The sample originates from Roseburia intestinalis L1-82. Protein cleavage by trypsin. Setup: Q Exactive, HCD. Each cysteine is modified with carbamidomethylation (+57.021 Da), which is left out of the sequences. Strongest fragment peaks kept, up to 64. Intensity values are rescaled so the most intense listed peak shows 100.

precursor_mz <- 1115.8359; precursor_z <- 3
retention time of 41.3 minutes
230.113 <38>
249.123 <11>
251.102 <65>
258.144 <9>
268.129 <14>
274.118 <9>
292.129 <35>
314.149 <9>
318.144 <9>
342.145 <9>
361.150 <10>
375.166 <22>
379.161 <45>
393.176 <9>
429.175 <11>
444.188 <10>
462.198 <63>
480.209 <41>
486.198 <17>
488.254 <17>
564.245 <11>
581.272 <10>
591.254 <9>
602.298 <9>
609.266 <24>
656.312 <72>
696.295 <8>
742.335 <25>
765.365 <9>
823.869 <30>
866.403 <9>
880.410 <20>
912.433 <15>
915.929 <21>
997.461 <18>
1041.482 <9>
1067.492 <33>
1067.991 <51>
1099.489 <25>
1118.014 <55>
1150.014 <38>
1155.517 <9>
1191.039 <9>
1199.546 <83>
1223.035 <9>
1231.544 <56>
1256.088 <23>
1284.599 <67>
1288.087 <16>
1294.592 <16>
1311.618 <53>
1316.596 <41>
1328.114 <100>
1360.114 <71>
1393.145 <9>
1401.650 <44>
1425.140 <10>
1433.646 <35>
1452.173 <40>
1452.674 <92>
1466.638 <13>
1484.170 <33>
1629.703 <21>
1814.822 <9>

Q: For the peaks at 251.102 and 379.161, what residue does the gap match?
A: The residue matching the gap of 128.059 is glutamine (Q), residue mass 128.059.

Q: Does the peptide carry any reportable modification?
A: Yes, record oxidation on M12.

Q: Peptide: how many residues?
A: Number of residues: 28.

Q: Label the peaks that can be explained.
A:
mz,ion
230.113,internal QT
249.123,internal TF
251.102,b2
258.144,internal SGL
292.129,internal YQ
361.150,b3-H2O
375.166,internal YQT-H2O
379.161,b3
393.176,internal YQT
462.198,b4-H2O
480.209,b4
488.254,y4
602.298,y5
609.266,b5-H2O
656.312,y10(2+)
696.295,b6-H2O
742.335,y12(2+)
765.365,y6
823.869,y13(2+)
866.403,b8-H2O
880.410,y14(2+)
912.433,y7
915.929,y15(2+)
997.461,y16(2+)
1041.482,y8
1067.492,y18-CH4SO(2+)
1067.991,y18-CH4SO(2+)+i
1099.489,y18(2+)
1118.014,y19-CH4SO(2+)
1150.014,y19(2+)
1199.546,y20-CH4SO(2+)
1223.035,y20-NH3(2+)
1231.544,y20(2+)
1256.088,y21-CH4SO(2+)
1284.599,y22-CH4SO(2+)
1288.087,y21(2+)
1294.592,y10-NH3
1311.618,y10
1316.596,y22(2+)
1328.114,y23-CH4SO(2+)
1360.114,y23(2+)
1401.650,y24-CH4SO(2+)
1425.140,y24-NH3(2+)
1433.646,y24(2+)
1452.173,y25-CH4SO(2+)
1452.674,y25-CH4SO(2+)+i
1466.638,y12-NH3
1484.170,y25(2+)

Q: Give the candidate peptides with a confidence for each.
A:
1. SYQTFSGLYTGM(ox)YAIYGDNREFYNGQQR - high